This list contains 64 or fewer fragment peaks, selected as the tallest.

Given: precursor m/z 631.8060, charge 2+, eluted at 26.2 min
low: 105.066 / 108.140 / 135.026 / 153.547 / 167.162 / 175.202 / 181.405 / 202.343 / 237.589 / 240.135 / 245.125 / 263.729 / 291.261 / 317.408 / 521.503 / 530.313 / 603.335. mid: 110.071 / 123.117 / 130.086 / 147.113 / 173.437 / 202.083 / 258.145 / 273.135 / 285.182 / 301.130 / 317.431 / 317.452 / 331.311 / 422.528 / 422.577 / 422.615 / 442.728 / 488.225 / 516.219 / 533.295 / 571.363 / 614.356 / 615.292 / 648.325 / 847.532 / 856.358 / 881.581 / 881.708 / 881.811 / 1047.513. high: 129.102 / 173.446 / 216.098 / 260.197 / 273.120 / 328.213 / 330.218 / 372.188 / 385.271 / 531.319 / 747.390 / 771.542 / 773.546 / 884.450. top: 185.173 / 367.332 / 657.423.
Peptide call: SQYHVDGSLEK [secure]
Calculated mass: 1261.5939 Da | Precursor mass error: +2.8 ppm | Explained intensity: 21% | Protein: Serine/threonine-protein phosphatase PGAM5, mitochondrial (PGAM5, Q96HS1) | Residues: 106-116 | Protein's organism: Homo sapiens
Ions assigned: immonium H at 110.071 | y1-H2O at 129.102 | y1-NH3 at 130.086 | y1 at 147.113 | b2 at 216.098 | y2-H2O at 258.145 | y8++ at 442.728 | a4 at 488.225 | b4 at 516.219 | y5 at 533.295 | b5 at 615.292 | y6 at 648.325 | y7 at 747.390 | b8-H2O at 856.358 | y8 at 884.450 | y9 at 1047.513

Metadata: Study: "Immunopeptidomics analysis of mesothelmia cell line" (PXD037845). Origin (species): Homo sapiens. Prep note: protease digestion skipped. Mass spectrometer used: Orbitrap Fusion.